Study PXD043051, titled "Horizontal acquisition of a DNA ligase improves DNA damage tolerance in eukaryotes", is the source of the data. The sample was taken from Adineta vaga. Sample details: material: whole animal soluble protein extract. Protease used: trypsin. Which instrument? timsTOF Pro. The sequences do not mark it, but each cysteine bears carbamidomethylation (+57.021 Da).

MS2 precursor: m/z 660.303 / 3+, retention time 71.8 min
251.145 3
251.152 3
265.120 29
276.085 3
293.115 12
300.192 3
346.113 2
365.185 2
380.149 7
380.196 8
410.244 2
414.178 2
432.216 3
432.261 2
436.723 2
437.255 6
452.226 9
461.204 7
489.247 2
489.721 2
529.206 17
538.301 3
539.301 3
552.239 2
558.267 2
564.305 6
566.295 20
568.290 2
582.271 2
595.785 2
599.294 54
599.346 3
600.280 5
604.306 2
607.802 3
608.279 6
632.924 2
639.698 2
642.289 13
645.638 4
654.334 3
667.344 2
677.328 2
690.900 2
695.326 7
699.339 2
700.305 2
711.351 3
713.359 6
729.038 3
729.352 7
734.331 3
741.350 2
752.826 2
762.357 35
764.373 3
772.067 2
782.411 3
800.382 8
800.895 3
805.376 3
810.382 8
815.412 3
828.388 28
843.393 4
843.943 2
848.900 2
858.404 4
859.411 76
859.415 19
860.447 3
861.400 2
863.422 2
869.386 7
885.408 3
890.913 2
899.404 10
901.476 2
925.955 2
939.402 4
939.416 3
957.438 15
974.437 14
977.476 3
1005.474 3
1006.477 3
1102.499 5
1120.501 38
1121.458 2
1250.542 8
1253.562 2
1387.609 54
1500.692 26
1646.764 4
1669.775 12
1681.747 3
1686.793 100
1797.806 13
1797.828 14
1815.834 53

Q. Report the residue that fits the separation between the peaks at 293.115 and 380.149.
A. A residue mass of 87.032, that of serine (S), matches the observed gap of 87.034.

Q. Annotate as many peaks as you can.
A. y3 +NYR at 452.23, y4 +F at 599.29, y5 +Y at 762.36, y6 +P at 859.41, y7 +D at 974.44, y9 +EF at 1250.54, y10 +H at 1387.61, y11 +I at 1500.69, y12++ +V at 800.38, y13 +S at 1686.79, y14 +E at 1815.83, b2 +YE at 293.12, b3 +S at 380.15, b6 +VIH at 729.35, b6++ at 365.19, b7 +E at 858.40, b8 +F at 1005.47, b9 +D at 1120.50, y4-NH3 at 582.27, y13-NH3 at 1669.78, y14-H2O at 1797.83, y14-H2O++ at 899.40, b4-H2O at 461.20, b6-H2O at 711.35, b9-H2O at 1102.50, b10-H2O++ at 600.28, a2 at 265.12, a8 at 977.48, internal IH at 251.15, internal SVI at 300.19, internal IHE at 380.20, internal HEF at 414.18, internal SVIH at 437.26, internal HEFD at 529.21, b8 M+1 at 1006.48

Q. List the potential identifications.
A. YESVIHEFDPYFNYR [0.99]